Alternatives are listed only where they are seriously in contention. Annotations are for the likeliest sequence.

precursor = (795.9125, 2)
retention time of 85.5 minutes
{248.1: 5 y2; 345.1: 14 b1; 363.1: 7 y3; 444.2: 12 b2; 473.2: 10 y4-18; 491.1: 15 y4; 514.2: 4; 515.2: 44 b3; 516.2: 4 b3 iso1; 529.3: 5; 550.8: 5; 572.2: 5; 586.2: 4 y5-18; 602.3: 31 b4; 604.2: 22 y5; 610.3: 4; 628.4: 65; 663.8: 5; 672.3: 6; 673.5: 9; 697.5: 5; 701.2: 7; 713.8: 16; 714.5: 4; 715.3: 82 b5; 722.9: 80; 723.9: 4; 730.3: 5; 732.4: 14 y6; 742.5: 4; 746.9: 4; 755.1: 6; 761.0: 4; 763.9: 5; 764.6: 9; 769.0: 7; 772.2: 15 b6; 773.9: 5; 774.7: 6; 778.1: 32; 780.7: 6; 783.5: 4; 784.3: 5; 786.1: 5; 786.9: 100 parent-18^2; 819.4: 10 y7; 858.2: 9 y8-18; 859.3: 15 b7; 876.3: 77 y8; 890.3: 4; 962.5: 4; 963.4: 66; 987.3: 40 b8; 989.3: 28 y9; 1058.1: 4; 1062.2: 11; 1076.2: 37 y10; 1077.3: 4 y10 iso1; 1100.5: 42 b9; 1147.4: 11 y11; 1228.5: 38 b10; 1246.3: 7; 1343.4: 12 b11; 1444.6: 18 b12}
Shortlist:
* (tmt)-DVASLGSQLQDTQ (0.99)
Modifications: a TMT 6/10/11-plex tag on the N-terminus
Precursor mass error: +0.3 ppm
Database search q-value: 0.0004
Protein: Myosin-11 (Myh11, O08638)
Protein's organism: Mus musculus
Cleavage: one end was not made by the enzyme
Residues the ladder does not order: none

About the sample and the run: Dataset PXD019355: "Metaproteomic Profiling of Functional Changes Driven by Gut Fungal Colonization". Species of origin: Mus musculus. Sample conditions: material: jejunal tissue. The enzyme used for digestion was trypsin. MS instrument: Orbitrap Fusion Lumos | fragmentation: CID. Fragments were measured at unit resolution, so match them within 0.5 m/z.